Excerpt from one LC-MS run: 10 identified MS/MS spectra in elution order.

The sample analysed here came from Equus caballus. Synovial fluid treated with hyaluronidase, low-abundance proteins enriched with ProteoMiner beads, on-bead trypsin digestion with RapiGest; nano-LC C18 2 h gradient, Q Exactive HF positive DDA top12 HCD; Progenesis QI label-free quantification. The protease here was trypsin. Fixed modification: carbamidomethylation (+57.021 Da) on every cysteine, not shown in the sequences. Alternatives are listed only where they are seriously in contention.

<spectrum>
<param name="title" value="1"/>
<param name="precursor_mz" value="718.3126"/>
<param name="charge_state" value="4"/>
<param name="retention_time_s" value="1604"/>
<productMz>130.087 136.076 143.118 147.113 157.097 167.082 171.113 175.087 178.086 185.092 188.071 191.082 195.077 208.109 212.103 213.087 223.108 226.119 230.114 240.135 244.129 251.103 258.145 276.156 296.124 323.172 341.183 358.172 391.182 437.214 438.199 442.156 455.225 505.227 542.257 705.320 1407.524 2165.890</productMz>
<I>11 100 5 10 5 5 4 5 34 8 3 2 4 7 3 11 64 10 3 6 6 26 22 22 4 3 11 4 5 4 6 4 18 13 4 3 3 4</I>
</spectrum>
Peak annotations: 147.113 [y1]; 276.156 [y2]; 391.182 [y3]; 505.227 [y4]; 2165.890 [y18]; 251.103 [b2]; 705.320 [b6]; 130.087 [y1-NH3]; 258.145 [y2-H2O]; 223.108 [a2]; 143.118 [internal-GL-CO]; 157.097 [internal-SP-CO]; 167.082 [internal-SP-H2O]; 171.113 [internal-GL]; 185.092 [internal-SP]; 212.103 [internal-NP]; 213.087 [internal-PD]; 244.129 [internal-DK]; 341.183 [internal-PDK]; 358.172 [internal-DKN]; 442.156 [internal-PDND]; 455.225 [internal-PDKN]; 136.076 [imm. Y]
Peptide: YSPDKNPSEGLEENYCRNPDNDEK (90%)
Intensity explained: 79% | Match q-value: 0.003 | Order not fixed by the main ion series: Y1-S2, P3-N6, P7-D20

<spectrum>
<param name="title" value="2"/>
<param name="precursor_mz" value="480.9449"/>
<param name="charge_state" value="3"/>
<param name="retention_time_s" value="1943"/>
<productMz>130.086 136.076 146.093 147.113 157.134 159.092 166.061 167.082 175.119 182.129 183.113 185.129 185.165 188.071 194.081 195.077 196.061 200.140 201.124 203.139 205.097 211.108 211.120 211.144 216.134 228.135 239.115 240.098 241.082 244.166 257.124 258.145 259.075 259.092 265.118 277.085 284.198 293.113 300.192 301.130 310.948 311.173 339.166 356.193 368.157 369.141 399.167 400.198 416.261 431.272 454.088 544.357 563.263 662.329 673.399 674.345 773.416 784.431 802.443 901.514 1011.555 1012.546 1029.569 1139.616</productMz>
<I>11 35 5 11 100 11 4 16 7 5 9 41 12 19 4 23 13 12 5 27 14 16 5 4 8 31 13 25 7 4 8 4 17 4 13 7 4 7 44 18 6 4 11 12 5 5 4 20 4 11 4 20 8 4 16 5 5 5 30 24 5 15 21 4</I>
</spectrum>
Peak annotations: 147.113 [y1]; 431.272 [y3]; 544.357 [y4]; 673.399 [y5]; 802.443 [y6]; 901.514 [y7]; 1029.569 [y8]; 185.129 [b2]; 284.198 [b3]; 130.086 [y1-NH3]; 258.145 [y2-NH3]; 784.431 [y6-H2O]; 1011.555 [y8-H2O]; 1012.546 [y8-NH3]; 1139.616 [y9-H2O]; 157.134 [a2]; 356.193 [internal-VQQ]
Peptide: ALVQQVEELRQK (99%)
Intensity explained: 38% | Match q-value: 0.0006 | Order not fixed by the main ion series: A1-L2, R10-Q11

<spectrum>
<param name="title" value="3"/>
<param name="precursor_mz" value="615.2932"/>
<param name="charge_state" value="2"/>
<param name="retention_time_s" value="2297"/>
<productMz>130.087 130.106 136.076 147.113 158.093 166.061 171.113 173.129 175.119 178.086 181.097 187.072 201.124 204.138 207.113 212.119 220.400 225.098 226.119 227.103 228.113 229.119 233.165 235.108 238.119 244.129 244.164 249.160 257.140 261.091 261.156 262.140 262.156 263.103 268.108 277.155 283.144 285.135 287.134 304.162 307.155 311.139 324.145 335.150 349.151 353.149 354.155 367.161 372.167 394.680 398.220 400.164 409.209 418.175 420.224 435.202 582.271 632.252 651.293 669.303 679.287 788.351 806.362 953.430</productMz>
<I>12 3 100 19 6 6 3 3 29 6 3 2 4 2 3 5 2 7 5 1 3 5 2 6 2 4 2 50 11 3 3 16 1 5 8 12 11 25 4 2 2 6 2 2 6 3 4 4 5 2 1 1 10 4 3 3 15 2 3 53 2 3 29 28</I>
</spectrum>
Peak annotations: 175.119 [y1]; 304.162 [y2]; 435.202 [y3]; 582.271 [y4]; 669.303 [y5]; 806.362 [y6]; 953.430 [y7]; 277.155 [b2]; 158.093 [y1-NH3]; 287.134 [y2-NH3]; 418.175 [y3-NH3]; 651.293 [y5-H2O]; 788.351 [y6-H2O]; 394.680 [y6-H2O++]; 249.160 [a2]; 207.113 [internal-SF-CO]; 225.098 [internal-HS]; 235.108 [internal-SF]; 257.140 [internal-FH-CO]; 261.091 [internal-ME]; 285.135 [internal-FH]; 354.155 [internal-FHS-H2O]; 372.167 [internal-FHS]; 398.220 [internal-IFH]; 136.076 [imm. Y]
Peptide: YIFHSFMER (99%)
Intensity explained: 69% | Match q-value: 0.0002 | Order not fixed by the main ion series: Y1-I2

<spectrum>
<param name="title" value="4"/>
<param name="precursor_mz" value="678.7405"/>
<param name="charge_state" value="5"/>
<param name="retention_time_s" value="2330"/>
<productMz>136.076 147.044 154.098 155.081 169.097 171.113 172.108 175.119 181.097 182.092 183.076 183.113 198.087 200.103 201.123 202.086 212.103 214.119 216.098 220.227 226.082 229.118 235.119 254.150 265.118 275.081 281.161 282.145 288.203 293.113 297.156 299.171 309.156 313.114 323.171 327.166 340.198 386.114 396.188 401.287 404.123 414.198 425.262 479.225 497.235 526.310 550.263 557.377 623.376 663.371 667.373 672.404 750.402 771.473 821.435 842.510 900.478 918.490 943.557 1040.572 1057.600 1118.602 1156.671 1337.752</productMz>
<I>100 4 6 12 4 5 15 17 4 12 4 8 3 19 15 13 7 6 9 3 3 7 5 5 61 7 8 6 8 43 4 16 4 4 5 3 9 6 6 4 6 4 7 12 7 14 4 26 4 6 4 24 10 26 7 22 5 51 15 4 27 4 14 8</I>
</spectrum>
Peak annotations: 175.119 [y1]; 288.203 [y2]; 425.262 [y3]; 526.310 [y4]; 663.371 [y5]; 750.402 [y6]; 821.435 [y7]; 918.490 [y8]; 1118.602 [y10]; 293.113 [b2]; 900.478 [y8-H2O]; 265.118 [a2]; 169.097 [internal-PA]; 183.113 [internal-LS-H2O]; 198.087 [internal-QS-H2O]; 201.123 [internal-LS]; 212.103 [internal-PN]; 216.098 [internal-QS]; 229.118 [internal-EV]; 235.119 [internal-HP]; 275.081 [internal-NC]; 309.156 [internal-PTQ-H2O]; 327.166 [internal-PTQ]; 340.198 [internal-PNK]; 386.114 [internal-ENC-H2O]; 404.123 [internal-ENC]; 414.198 [internal-PTQS]; 667.373 [internal-PNKVDL]; 136.076 [imm. Y]
Peptide: YEVENCLPNKVDLSFHPTQSLPASHTHLR (90%)
Intensity explained: 55% | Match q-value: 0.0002 | Order not fixed by the main ion series: Y1-E2, V3-Q19, S20-L21
Likely co-fragmented peptide: QAVNTAVDGVIIR/2 at m/z 678.39, with 200.103 [b2]; 299.171 [b3]; 401.287 [y3]; 557.377 [y5]; 672.404 [y6]; 771.473 [y7]; 842.510 [y8]; 943.557 [y9]; 1057.600 [y10]; 1156.671 [y11]

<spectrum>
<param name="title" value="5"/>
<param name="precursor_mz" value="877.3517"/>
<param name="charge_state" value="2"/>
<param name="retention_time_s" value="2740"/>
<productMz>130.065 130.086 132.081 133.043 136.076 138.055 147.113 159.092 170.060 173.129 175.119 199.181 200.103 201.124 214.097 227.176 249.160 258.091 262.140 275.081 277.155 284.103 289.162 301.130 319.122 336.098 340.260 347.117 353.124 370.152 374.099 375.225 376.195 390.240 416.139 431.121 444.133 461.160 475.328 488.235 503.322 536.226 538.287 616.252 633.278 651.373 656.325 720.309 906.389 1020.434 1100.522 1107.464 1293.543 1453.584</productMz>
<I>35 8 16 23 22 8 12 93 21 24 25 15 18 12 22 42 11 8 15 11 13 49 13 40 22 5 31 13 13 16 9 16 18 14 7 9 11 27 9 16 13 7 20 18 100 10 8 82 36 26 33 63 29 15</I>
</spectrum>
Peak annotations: 175.119 [y1]; 289.162 [y3]; 376.195 [y4]; 536.226 [y5]; 633.278 [y6]; 720.309 [y7]; 906.389 [y8]; 1020.434 [y9]; 1107.464 [y10]; 1293.543 [y11]; 1453.584 [y12]; 301.130 [b2]; 461.160 [b3]; 616.252 [y6-NH3]; 284.103 [b2-NH3]; 444.133 [b3-NH3]; 258.091 [internal-PC]; 275.081 [internal-NC]; 319.122 [internal-CW-CO]; 347.117 [internal-CW]; 133.043 [imm. C(cam)]; 159.092 [imm. W]
Peptide: WNCWSNWSPCSGGR (99%)
Intensity explained: 58% | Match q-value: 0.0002 | Order not fixed by the main ion series: W1-N2

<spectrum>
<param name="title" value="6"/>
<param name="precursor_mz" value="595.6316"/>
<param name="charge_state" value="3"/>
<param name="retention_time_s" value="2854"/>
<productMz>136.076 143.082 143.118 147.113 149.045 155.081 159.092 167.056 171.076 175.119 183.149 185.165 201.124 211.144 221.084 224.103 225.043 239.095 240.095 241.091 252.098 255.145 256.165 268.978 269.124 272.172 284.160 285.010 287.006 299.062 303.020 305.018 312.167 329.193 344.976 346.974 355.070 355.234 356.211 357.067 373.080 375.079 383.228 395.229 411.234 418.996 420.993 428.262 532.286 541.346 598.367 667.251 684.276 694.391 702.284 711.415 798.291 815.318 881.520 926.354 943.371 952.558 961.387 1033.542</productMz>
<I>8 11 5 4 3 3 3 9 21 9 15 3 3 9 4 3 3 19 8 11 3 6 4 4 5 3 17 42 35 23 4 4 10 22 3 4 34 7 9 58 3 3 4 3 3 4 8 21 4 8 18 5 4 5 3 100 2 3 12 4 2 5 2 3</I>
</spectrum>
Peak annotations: 175.119 [y1]; 272.172 [y2]; 329.193 [y3]; 428.262 [y4]; 541.346 [y5]; 598.367 [y6]; 711.415 [y7]; 356.211 [y7++]; 881.520 [y9]; 952.558 [y10]; 269.124 [b3]; 702.284 [b8]; 961.387 [b11]; 255.145 [y2-NH3]; 312.167 [y3-NH3]; 411.234 [y4-NH3]; 694.391 [y7-NH3]; 252.098 [b3-NH3]; 684.276 [b8-H2O]; 815.318 [b9-H2O]; 943.371 [b11-H2O]; 284.160 [internal-GLP(ox)]; 383.228 [internal-P(ox)GLV]
Peptide: NGPMGTSGMAGLP(ox)GLVGPR (99%)
Intensity explained: 41% | Order not fixed by the main ion series: N1-P3, M4-G8

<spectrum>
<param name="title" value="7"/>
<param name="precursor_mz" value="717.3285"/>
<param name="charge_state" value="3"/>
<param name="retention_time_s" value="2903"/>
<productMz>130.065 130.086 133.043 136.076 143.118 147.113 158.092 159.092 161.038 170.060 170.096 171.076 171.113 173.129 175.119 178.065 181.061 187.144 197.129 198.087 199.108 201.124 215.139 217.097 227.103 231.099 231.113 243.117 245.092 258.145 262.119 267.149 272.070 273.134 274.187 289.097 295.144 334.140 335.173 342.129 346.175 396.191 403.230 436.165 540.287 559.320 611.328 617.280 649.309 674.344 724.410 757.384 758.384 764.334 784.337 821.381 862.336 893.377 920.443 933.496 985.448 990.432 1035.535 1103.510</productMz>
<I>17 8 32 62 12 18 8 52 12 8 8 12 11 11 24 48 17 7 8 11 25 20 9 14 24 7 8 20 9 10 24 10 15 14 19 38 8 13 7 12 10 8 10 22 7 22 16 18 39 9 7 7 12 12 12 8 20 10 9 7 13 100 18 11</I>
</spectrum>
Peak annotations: 147.113 [y1]; 649.309 [y5]; 764.334 [y6]; 893.377 [y7]; 990.432 [y8]; 1103.510 [y9]; 289.097 [b2]; 436.165 [b3]; 130.086 [y1-NH3]; 258.145 [y2-H2O]; 272.070 [b2-NH3]; 133.043 [a1]; 342.129 [internal-PED]; 396.191 [internal-FFT]; 136.076 [imm. Y]
Peptide: CQFFTYSLLPEDCRGEK (99%)
Intensity explained: 36% | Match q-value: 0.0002 | Order not fixed by the main ion series: C1-Q2, F4-L8, C13-E16
Likely co-fragmented peptide: NWRDPDQTEGLGLAYLSSHIAHVER/4 at m/z 716.86, with 175.119 [y1]; 403.230 [y3]; 540.287 [y4]; 611.328 [y5]; 724.410 [y6]; 784.337 [b6]; 1035.535 [y9]

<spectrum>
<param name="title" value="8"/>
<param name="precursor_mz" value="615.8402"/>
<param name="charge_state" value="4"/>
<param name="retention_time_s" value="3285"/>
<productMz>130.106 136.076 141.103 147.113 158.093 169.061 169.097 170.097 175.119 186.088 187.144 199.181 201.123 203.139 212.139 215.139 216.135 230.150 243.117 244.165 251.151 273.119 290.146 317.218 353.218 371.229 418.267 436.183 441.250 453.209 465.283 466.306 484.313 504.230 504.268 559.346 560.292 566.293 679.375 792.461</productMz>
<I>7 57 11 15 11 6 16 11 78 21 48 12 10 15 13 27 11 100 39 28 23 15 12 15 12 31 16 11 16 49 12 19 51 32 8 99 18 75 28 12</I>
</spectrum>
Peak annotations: 175.119 [y1]; 290.146 [y2]; 453.209 [y3]; 566.293 [y4]; 679.375 [y5]; 792.461 [y6]; 215.139 [b2]; 465.283 [b4]; 158.093 [y1-NH3]; 273.119 [y2-NH3]; 436.183 [y3-NH3]; 187.144 [a2]; 251.151 [internal-LH]; 136.076 [imm. Y]
Peptide: TLLHTNVEFNRPFVLIIYDR (90%)
Intensity explained: 42% | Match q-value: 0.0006 | Order not fixed by the main ion series: T1-L2, L3-H4, T5-V14

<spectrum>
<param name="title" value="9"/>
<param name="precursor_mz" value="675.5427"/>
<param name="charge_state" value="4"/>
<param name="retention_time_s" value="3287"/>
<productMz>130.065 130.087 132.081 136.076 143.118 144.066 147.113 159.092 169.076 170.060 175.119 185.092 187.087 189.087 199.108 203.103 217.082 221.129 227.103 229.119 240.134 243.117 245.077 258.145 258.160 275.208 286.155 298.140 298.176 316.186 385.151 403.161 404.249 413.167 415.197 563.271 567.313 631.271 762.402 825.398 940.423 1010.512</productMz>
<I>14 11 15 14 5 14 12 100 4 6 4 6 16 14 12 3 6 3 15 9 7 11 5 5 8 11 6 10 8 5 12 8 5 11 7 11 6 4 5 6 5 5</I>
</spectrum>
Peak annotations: 147.113 [y1]; 275.208 [y2]; 404.249 [y3]; 567.313 [y4]; 825.398 [y6]; 940.423 [y7]; 217.082 [b2]; 403.161 [b3]; 631.271 [b5]; 130.087 [y1-NH3]; 385.151 [b3-H2O]; 189.087 [a2]; 199.108 [internal-PE-CO]; 227.103 [internal-PE]; 229.119 [internal-VE]; 240.134 [internal-EK-H2O]; 245.077 [internal-DE]; 258.145 [internal-EK]; 258.160 [internal-WV-CO]; 286.155 [internal-WV]; 298.140 [internal-PEA]; 413.167 [internal-PEAD]; 415.197 [internal-WVE]; 136.076 [imm. Y]; 159.092 [imm. W]
Peptide: DTWVELWPEADECQDEEYEKK (90%)
Intensity explained: 69% | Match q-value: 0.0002 | Order not fixed by the main ion series: D1-T2, V4-E5, L6-Q14

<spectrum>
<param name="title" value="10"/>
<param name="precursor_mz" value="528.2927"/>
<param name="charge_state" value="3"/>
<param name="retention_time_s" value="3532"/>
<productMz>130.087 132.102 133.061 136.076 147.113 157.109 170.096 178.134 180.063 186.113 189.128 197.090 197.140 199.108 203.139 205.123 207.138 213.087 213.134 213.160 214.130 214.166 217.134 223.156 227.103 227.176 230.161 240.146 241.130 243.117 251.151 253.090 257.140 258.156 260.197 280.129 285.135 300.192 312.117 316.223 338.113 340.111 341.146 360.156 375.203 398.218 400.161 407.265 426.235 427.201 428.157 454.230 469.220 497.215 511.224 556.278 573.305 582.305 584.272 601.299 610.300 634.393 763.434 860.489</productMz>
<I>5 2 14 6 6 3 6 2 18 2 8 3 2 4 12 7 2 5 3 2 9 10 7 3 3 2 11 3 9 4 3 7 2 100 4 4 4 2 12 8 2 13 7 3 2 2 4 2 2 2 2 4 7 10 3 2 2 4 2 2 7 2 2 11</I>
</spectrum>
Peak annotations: 147.113 [y1]; 260.197 [y2]; 407.265 [y3]; 634.393 [y5]; 763.434 [y6]; 860.489 [y7]; 610.300 [b5]; 130.087 [y1-NH3]; 582.305 [a5]
Peptide: LPDFHIPENLFLK (90%)
Intensity explained: 11% | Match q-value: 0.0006 | Order not fixed by the main ion series: L1-H5, N9-L10